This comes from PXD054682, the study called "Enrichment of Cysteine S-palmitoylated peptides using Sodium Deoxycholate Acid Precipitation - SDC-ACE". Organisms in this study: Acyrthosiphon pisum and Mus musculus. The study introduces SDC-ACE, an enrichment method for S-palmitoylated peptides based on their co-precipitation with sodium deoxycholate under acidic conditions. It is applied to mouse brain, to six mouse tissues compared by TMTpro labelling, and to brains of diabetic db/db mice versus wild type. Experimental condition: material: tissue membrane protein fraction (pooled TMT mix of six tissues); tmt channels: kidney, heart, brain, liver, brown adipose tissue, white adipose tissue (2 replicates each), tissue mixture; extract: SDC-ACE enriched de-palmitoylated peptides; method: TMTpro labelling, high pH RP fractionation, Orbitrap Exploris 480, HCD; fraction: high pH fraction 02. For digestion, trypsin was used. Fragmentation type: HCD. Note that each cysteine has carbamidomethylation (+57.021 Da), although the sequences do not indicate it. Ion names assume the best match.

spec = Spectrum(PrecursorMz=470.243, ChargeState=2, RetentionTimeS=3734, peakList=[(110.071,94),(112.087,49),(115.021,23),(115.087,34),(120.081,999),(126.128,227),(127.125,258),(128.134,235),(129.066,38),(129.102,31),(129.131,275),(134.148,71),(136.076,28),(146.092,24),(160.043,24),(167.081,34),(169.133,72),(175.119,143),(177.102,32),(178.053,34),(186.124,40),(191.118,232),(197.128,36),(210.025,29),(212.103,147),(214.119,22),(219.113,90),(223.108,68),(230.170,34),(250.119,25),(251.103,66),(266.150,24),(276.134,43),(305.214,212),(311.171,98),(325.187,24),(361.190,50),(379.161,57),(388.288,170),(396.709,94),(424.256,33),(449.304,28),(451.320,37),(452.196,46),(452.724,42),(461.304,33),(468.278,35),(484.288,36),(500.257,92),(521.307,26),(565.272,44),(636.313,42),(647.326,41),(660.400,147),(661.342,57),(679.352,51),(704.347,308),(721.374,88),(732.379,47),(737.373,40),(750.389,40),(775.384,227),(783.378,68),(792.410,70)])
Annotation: 175.12 -> y1 +R, 721.37 -> y6, 361.19 -> y6++, 792.41 -> y7 +A, 396.71 -> y7++, 219.11 -> b2 +FA, 276.13 -> b3 +G, 500.26 -> y4-NH3, 647.33 -> y5-NH3, 704.35 -> y6-NH3, 775.38 -> y7-NH3, 191.12 -> a2, 129.07 -> int AG, 112.09 -> immonium R-NH3, 120.08 -> immonium F
ID: FAGFGRER - 0.99
PTMs: none
Molecular formula: C42H62N14O11
Calculated mass: 938.4722 Da
Matched intensity: 43%
Bonds covered: 4 of 7
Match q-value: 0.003
Species: Mus musculus
Peptide ends: one end was not made by the enzyme
Residues whose order the peaks leave open: F4-E7